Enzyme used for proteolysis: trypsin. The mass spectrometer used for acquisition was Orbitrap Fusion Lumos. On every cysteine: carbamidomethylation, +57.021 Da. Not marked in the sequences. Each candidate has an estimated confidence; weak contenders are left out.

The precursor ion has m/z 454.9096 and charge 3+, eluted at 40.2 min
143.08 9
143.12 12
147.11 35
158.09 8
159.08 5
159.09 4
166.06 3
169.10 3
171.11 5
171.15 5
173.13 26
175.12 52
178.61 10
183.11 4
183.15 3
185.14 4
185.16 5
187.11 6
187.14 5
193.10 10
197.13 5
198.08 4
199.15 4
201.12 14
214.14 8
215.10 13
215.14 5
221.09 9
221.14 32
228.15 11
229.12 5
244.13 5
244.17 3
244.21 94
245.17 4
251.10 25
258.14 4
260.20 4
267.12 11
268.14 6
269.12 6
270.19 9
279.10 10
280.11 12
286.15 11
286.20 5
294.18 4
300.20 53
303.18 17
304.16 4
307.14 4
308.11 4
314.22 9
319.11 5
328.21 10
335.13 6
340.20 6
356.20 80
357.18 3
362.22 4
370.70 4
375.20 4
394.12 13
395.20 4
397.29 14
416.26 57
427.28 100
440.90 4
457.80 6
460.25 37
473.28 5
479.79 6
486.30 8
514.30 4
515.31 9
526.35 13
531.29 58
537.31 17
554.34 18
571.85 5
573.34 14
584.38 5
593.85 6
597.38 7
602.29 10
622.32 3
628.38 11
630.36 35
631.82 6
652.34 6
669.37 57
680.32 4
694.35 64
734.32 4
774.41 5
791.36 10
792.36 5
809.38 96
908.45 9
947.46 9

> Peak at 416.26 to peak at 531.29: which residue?
The two peaks differ by 115.03; this matches aspartate (D), residue mass 115.03.

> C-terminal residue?
Arginine (R)

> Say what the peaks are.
{"175.12": "y1 +R", "303.18": "y2 +Q", "416.26": "y3 +L", "531.29": "y4 +D", "694.35": "y5 +Y", "809.38": "y6 +D", "908.45": "y7 +V", "228.15": "b2 +RA", "356.20": "b3 +Q", "178.61": "b3++", "554.34": "b5 +VV", "669.37": "b6 +D", "947.46": "b8 +YD", "158.09": "y1-NH3", "286.15": "y2-NH3", "791.36": "y6-H2O", "792.36": "y6-NH3", "537.31": "b5-NH3", "652.34": "b6-NH3", "328.21": "a3", "526.35": "a5", "187.11": "internal VD-CO", "201.12": "internal DL-CO", "215.10": "internal VD", "229.12": "internal DL", "251.10": "internal DY-CO", "279.10": "internal DY", "394.12": "internal DYD"}

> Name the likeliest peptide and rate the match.
RAQVVDYDLQR (99%)

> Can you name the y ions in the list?
y1, y2, y3, y4, y5, y6 and y7.

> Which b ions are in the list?
b2, b3, b5, b6 and b8.